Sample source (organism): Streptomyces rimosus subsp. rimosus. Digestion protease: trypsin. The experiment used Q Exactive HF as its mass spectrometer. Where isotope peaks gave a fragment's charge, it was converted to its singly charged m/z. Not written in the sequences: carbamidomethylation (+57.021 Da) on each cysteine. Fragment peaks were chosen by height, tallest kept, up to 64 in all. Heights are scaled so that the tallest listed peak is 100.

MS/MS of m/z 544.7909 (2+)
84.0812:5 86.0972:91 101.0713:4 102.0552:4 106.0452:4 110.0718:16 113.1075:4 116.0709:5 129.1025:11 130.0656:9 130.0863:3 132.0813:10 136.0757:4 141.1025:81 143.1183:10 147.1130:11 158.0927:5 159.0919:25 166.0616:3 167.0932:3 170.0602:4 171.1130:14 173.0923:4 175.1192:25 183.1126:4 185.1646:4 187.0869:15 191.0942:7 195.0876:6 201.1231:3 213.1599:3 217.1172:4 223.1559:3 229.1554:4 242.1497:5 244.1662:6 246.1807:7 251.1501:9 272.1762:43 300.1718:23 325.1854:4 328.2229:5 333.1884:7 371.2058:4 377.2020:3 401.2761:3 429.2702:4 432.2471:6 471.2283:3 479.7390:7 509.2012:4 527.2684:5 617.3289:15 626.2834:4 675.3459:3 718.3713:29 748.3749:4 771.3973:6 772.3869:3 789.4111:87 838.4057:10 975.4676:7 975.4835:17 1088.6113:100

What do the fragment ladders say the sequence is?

With m/z 544.7909 and charge 2+, the precursor has a neutral mass of 1087.567 Da.

y series, reading in from the C-terminus, initial value water plus a proton (19.018):
y1 147.1130: +128.0952 = K
y2 246.1807: +99.0677 = V
y 432.2471: +186.0664 = maybe W, or A + D, or E + G; order not shown
y 617.3289: +185.0818 = maybe A + N, or G + Q; order not shown
y 718.3713: +101.0424 = T
y 789.4111: +71.0398 = A
y 975.4835: +186.0724 = W
From the last y ion to the intact peptide (MH+): 113.09 = L/I

b series read N-terminus first; origin at a proton (1.007):
b2 300.1718: +299.1645 = maybe L/I + W; order not shown
b3 371.2058: +71.0340 = A

Result: LWAT<185.0818><186.0664>VK, incomplete where a mass is shown. Mass does not tell L from I, so L stands for either.

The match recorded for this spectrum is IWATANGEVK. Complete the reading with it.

The gap of 185.0818 is AN, calculated 185.080.
The gap of 186.0664 is GE, calculated 186.064.
Peptide mass: 1087.566 Da (calculated).

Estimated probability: 99%
Ions assigned:
ion	m/z
y1 +K	147.1130
y2 +V	246.1807
y4 +GE	432.2471
y6 +AN	617.3289
y7 +T	718.3713
y8 +A	789.4111
y9 +W	975.4835
b2 +IW	300.1718
b3 +A	371.2058
y1-H2O	129.1025
y1-NH3	130.0863
y2-NH3	229.1554
y8-H2O	771.3973
y8-NH3	772.3869
y9-NH3^2	479.7390
a2	272.1762
int(AT)	173.0923
K-NH3 immonium	84.0812
L/I immonium	86.0972
E immonium	102.0552
W immonium	159.0919